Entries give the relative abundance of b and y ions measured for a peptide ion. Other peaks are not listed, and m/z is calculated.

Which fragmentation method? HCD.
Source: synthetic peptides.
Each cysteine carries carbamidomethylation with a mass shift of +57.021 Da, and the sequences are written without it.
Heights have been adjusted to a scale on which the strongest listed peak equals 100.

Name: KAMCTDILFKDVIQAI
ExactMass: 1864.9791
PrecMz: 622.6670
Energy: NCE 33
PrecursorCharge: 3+
peaks:
  132.102: 100  # y1+
  200.139: 5  # b2+
  203.139: 85  # y2+
  491.210: 7  # b4+
  592.258: 6  # b5+
  662.325: 81  # b11++
  707.285: 39  # b6+
  711.860: 69  # b12++
  768.402: 32  # b13++
  768.411: 32  # y13++
  820.369: 53  # b7+
  832.431: 9  # b14++
  867.950: 4  # b15++
  933.453: 49  # b8+
  1080.522: 43  # b9+
  1208.617: 3  # b10+
  1323.644: 5  # b11+

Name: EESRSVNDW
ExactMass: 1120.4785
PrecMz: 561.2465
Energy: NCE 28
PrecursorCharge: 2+
peaks:
  205.097: 73  # y1+
  259.092: 9  # b2+
  320.124: 62  # y2+
  434.167: 11  # y3+
  459.202: 4  # b8++
  502.226: 5  # b4+
  533.235: 1  # y4+
  589.258: 4  # b5+
  688.326: 28  # b6+
  776.369: 4  # y6+
  802.369: 50  # b7+
  863.401: 37  # y7+
  917.396: 100  # b8+
  992.443: 4  # y8+

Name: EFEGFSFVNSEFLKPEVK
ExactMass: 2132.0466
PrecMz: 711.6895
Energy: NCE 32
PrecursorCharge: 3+
peaks:
  147.113: 38  # y1+
  246.181: 35  # y2+
  277.118: 26  # b2+
  472.277: 100  # y4+
  595.824: 24  # y10++
  600.372: 29  # y5+
  645.359: 38  # y11++
  713.456: 12  # y6+
  718.893: 14  # y12++
  762.409: 43  # y13++
  835.943: 16  # y14++
  860.524: 24  # y7+
  864.454: 17  # y15++
  928.975: 17  # y16++
  989.567: 15  # y8+
  1076.599: 25  # y9+
  1190.642: 40  # y10+
  1289.710: 19  # y11+

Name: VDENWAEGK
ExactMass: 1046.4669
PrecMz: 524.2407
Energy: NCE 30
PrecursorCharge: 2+
peaks:
  147.113: 4  # y1+
  204.134: 32  # y2+
  215.103: 52  # b2+
  333.177: 19  # y3+
  344.145: 6  # b3+
  404.214: 30  # y4+
  458.188: 3  # b4+
  474.707: 1  # y8++
  590.293: 27  # y5+
  644.267: 2  # b5+
  704.336: 32  # y6+
  715.305: 2  # b6+
  833.379: 66  # y7+
  844.347: 2  # b7+
  948.406: 100  # y8+

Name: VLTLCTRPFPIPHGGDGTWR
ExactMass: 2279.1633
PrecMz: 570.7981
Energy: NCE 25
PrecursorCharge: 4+
peaks:
  175.119: 2  # y1+
  213.160: 10  # b2+
  314.207: 2  # b3+
  491.728: 13  # y9++
  519.267: 1  # y4+
  565.290: 3  # y15+++
  587.322: 1  # b5+
  618.634: 7  # y16+++
  656.328: 8  # y17+++
  690.011: 100  # y18+++
  718.857: 4  # y13++
  727.706: 19  # y19+++
  748.337: 3  # y7+
  847.432: 1  # y15++
  885.396: 2  # y8+
  927.447: 1  # y16++
  982.449: 5  # y9+
  983.989: 2  # y17++

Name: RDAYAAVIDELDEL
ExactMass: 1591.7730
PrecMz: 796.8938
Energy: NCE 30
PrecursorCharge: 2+
peaks:
  132.102: 7  # y1+
  261.145: 9  # y2+
  272.135: 3  # b2+
  343.172: 3  # b3+
  374.193: 18  # b7++
  376.171: 8  # y3+
  430.735: 14  # b8++
  488.248: 7  # b9++
  489.255: 4  # y4+
  506.236: 10  # b4+
  552.770: 5  # b10++
  577.273: 19  # b5+
  618.298: 1  # y5+
  648.310: 46  # b6+
  666.825: 1  # b12++
  733.325: 1  # y6+
  747.378: 100  # b7+
  860.462: 57  # b8+
  975.489: 38  # b9+
  1104.532: 49  # b10+
  1217.616: 19  # b11+
  1332.643: 26  # b12+
  1461.686: 3  # b13+

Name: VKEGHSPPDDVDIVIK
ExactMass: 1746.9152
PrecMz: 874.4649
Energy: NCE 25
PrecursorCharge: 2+
peaks:
  147.113: 9  # y1+
  260.197: 11  # y2+
  359.265: 12  # y3+
  472.349: 12  # y4+
  551.294: 17  # b5+
  638.326: 90  # b6+
  686.445: 12  # y6+
  695.336: 32  # b13++
  744.870: 58  # b14++
  760.883: 34  # y14++
  801.412: 70  # b15++
  1110.604: 100  # y10+
  1197.636: 38  # y11+
  1276.580: 12  # b12+
  1488.733: 13  # b14+

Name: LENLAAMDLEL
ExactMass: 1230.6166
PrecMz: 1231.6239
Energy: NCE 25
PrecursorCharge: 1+
peaks:
  243.134: 8  # b2+
  357.177: 26  # b3+
  470.261: 25  # b4+
  541.298: 47  # b5+
  612.335: 67  # b6+
  620.296: 7  # y5+
  691.333: 20  # y6+
  743.376: 57  # b7+
  762.370: 15  # y7+
  858.403: 100  # b8+
  875.454: 4  # y8+
  971.487: 80  # b9+
  989.497: 8  # y9+
  1100.529: 66  # b10+

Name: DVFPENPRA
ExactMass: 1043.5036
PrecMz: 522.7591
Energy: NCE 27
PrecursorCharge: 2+
peaks:
  215.103: 33  # b2+
  342.177: 58  # y6++
  343.209: 4  # y3+
  362.171: 8  # b3+
  415.711: 76  # y7++
  457.252: 5  # y4+
  459.224: 1  # b4+
  586.294: 8  # y5+
  683.347: 100  # y6+
  830.416: 22  # y7+

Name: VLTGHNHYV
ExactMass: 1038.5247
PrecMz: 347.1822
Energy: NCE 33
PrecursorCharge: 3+
peaks:
  118.086: 23  # y1+
  213.160: 14  # b2+
  281.150: 79  # y2+
  335.159: 44  # y5++
  363.670: 36  # y6++
  414.193: 35  # y7++
  418.208: 100  # y3+
  532.251: 37  # y4+
  669.310: 16  # y5+
  726.332: 38  # y6+
  827.379: 31  # y7+

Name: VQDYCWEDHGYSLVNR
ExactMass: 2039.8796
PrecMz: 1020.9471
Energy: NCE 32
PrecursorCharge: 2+
peaks:
  175.119: 28  # y1+
  228.134: 50  # b2+
  289.162: 38  # y2+
  343.161: 87  # b3+
  388.230: 27  # y3+
  473.249: 5  # y8++
  501.314: 19  # y4+
  506.225: 15  # b4+
  530.762: 3  # y9++
  588.346: 42  # y5+
  595.283: 4  # y10++
  666.255: 9  # b5+
  688.323: 14  # y11++
  727.278: 1  # b11++
  751.410: 22  # y6+
  768.338: 28  # y12++
  808.431: 97  # y7+
  849.870: 42  # y13++
  852.334: 4  # b6+
  907.384: 32  # y14++
  945.490: 100  # y8+
  971.413: 12  # y15++
  981.377: 3  # b7+
  1060.517: 52  # y9+
  1096.404: 4  # b8+
  1189.560: 49  # y10+
  1233.463: 10  # b9+
  1290.484: 7  # b10+
  1375.639: 44  # y11+
  1453.548: 5  # b11+
  1535.670: 28  # y12+
  1540.580: 2  # b12+
  1653.664: 2  # b13+
  1698.733: 7  # y13+
  1813.760: 13  # y14+
  1866.775: 2  # b15+